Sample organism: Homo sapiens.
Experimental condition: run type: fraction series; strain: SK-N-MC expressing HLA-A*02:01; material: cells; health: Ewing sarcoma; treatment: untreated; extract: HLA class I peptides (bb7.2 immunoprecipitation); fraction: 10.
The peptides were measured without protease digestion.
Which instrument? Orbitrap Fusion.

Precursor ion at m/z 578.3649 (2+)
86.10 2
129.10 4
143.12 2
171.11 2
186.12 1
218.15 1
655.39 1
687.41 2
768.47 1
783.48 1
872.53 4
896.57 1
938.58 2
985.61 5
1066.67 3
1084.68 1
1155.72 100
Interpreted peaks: {"y2": 218.15, "y7": 687.41, "y9": 872.53, "y10": 985.61, "y11": 1084.68, "b2": 171.11, "b10": 938.58, "b11": 1066.67, "a2": 143.12, "precursor": 1155.72, "immonium L/I": 86.10}
Matches: {"AVIGKGGKNIKA": "99%"}
Chemical formula: C51H94N16O14; Theoretical neutral mass: 1154.7135 Da; Precursor error: +1.5 ppm; Cleavages seen: 6 of 11; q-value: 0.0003; From protein: Heterogeneous nuclear ribonucleoprotein K (HNRNPK, P61978); Residues: 56-67; Residues the ladder does not order: G4-K5, G6-I10